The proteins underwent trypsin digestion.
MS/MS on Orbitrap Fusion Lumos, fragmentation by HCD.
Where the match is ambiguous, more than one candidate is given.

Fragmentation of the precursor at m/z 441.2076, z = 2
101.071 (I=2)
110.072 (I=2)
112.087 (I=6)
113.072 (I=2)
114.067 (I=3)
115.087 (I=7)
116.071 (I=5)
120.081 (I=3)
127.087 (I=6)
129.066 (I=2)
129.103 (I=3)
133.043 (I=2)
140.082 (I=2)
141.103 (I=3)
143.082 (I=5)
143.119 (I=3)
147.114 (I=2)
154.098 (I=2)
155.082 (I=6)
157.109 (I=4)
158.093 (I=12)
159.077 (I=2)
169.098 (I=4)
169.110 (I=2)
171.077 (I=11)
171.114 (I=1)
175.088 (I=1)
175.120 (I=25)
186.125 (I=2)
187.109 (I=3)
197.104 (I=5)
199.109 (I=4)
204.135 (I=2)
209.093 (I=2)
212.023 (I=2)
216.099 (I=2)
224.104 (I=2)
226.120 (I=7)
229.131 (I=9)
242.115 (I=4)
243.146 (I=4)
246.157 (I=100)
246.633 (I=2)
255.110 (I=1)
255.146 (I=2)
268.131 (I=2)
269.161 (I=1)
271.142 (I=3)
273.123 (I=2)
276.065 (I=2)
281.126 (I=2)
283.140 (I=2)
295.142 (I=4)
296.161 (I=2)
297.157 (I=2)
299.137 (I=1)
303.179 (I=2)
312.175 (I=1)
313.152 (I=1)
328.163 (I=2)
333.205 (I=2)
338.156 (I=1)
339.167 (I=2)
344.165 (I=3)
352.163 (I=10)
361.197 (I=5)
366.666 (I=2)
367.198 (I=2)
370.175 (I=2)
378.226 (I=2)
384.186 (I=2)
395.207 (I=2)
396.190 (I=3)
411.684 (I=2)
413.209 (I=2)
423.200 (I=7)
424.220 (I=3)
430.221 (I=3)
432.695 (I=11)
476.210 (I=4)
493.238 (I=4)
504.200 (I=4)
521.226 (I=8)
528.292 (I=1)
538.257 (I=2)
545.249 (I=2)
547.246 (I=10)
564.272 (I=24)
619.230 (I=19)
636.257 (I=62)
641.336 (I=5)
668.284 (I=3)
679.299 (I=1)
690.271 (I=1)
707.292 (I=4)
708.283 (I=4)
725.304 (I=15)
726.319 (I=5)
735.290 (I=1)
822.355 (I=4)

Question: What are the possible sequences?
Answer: RGFC[Carbamidomethyl]DAR 99%

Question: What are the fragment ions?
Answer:
- 112.087: immonium R-NH3
- 120.081: immonium F
- 133.043: immonium C(cam)
- 157.109: y1-H2O+
- 158.093: y1-NH3+
- 175.120: y1+
- 197.104: b2-NH3+
- 229.131: y2-NH3+
- 246.157: y2+
- 276.065: C[Carbamidomethyl]D internal
- 333.205: a3+
- 344.165: b3-NH3+
- 361.197: b3+
- 432.695: precursor-NH3++
- 493.238: a4+
- 504.200: b4-NH3+
- 521.226: b4+
- 619.230: b5-NH3+
- 636.257: b5+
- 668.284: y5+
- 679.299: a6+
- 690.271: b6-NH3+
- 707.292: b6+
- 708.283: y6-NH3+
- 725.304: y6+